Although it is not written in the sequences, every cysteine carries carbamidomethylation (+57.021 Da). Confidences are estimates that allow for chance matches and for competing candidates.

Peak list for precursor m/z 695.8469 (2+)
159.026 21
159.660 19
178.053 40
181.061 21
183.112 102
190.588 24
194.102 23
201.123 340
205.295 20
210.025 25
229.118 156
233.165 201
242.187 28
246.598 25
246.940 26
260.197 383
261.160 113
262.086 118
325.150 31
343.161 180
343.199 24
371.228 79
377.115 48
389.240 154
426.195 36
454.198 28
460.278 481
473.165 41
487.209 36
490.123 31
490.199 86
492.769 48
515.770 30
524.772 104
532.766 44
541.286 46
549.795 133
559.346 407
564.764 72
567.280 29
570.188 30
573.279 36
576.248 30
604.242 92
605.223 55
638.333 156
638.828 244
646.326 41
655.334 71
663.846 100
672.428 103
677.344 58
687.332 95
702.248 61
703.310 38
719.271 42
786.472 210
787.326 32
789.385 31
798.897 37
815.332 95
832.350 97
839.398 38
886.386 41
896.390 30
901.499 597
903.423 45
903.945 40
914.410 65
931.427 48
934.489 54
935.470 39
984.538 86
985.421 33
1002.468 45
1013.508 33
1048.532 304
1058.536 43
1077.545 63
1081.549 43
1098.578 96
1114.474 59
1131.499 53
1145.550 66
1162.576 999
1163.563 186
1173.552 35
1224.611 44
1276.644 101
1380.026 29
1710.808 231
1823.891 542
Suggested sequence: VENM[Oxidation]ENVLGELK (75%); or something else (25%)
Measured neutral mass: 1389.679 Da
Annotated peaks:
201.123: a2
229.118: b2
242.187: y2-18
260.197: y2
262.086: NM[Oxidation] internal
325.150: b3-18
343.161: b3
371.228: y3-18
389.240: y3
426.195: b4-64
490.199: b4
492.769: y9-64^2
515.770: y9-18^2
524.772: y9^2
559.346: y5
573.279: y10-17^2
663.846: parent-64^2
687.332: parent-17^2
815.332: b7-17
832.350: b7
901.499: y8
984.538: y9-64
985.421: b9-17
1048.532: y9
1098.578: y10-64
1114.474: b10-17
1131.499: b10
1145.550: y10-17
1162.576: y10

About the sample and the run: The sample material stems from Mus musculus. Experimental condition: strain: GC-1 spermatogonial cell line; material: cell lysate; extract: anti-Flag immunoprecipitation, in-gel digest. Peptides were produced with trypsin as the protease. Instrument: Orbitrap Fusion Lumos. Charge deconvolution was applied to those fragments whose charge was readable.